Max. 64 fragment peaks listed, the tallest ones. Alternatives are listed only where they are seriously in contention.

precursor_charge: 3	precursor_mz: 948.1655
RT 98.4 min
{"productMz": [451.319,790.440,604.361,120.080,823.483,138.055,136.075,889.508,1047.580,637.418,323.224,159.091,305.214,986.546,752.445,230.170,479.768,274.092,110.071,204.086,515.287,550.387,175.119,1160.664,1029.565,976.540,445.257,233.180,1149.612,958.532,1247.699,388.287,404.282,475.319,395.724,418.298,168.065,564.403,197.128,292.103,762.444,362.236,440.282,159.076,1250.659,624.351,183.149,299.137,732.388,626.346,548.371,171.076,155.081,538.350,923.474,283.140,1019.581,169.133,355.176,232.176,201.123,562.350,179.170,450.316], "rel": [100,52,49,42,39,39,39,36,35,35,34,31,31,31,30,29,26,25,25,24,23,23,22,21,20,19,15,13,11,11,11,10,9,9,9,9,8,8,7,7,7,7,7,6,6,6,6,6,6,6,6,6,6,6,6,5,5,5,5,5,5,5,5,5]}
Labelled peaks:
- y1, 451.319
- y2, 550.387
- y3, 637.418
- y4, 752.445
- y5, 823.483
- y6, 986.546
- y7, 1149.612
- y8, 1250.659
- b1, 362.236
- b2, 475.319
- b3, 604.361
- b4, 790.440
- b5, 889.508
- b6, 976.540
- b7, 1047.580
- b8, 1160.664
- b9, 1247.699
- b6-18, 958.532
- b7-18, 1029.565
- a4, 762.444
- a7, 1019.581
- internal SA, 159.076
- internal IS, 201.123
- Y immonium, 136.075
- W immonium, 159.091
- tag ion, 305.214
Ranking:
  [+304.2071]-GLEWVSAISGSGGSTYYADSVK[+304.2071]: 0.99
Calculated mass: 2841.4682 Da; Mass error: +2.3 ppm; Bond coverage: 17 of 21; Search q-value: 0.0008; From protein: Immunoglobulin heavy variable 3-23 (IGHV3-23, P01764); Protein positions: 63-84; Species: Homo sapiens; Order not shown by the fragments: G10-S14

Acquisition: The origin of the sample is Homo sapiens. Peptides were generated by digestion with trypsin. Tandem mass spectra were obtained on Orbitrap Exploris 480 by means of HCD fragmentation.